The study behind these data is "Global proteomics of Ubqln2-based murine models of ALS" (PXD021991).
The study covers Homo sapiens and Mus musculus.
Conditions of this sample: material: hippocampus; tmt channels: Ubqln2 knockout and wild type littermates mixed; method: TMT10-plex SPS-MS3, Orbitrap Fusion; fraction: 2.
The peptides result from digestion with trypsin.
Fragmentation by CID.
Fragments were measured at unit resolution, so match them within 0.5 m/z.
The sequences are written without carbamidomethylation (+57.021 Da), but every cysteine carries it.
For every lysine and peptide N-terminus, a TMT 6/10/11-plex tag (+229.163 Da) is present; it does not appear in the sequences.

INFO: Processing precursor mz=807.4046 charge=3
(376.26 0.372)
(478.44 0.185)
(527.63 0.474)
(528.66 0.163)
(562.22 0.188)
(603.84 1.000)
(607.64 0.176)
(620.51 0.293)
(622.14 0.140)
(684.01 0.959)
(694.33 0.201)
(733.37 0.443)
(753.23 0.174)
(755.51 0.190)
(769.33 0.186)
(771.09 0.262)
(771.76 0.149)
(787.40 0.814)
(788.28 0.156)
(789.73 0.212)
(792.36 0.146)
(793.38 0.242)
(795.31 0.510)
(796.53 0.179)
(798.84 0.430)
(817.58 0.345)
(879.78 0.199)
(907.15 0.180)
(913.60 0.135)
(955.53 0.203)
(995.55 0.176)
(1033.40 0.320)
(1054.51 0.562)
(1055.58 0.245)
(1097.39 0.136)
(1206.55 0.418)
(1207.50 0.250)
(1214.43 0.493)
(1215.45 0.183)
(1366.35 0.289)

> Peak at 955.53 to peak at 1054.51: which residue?
They sit 98.98 apart, and that matches valine (V) (residue mass 99.07).

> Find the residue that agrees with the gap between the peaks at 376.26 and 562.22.
The spacing comes out at 185.96. That corresponds to tryptophan (W), residue mass 186.08.

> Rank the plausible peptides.
1. EVESLPAVCPNDGCTWK, 99%

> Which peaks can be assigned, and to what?
y1 (376.26); b7++ (478.44); b8++ (527.63); y2 (562.22); y8++ (603.84); b9++ (607.64); y9++ (684.01); y10++ (733.37); b5-H2O or y11++ (769.33); b12++ (771.09); b5 (787.40); b5 isotope (788.28); y12++ (817.58); b14++ (879.78); b7 (955.53); y6 (995.55); b8 (1054.51); b8 isotope (1055.58); y8 (1206.55); y8 isotope (1207.50); b9 (1214.43); b9 isotope (1215.45)

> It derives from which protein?
TNF receptor-associated factor 2 (Traf2, P39429, Mus musculus), residues 99 to 115.

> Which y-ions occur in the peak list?
y1, y2, y6, y8, y9, y10 and y12.

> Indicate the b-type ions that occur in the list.
b5, b7, b8, b9, b12 and b14.

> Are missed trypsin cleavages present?
Zero.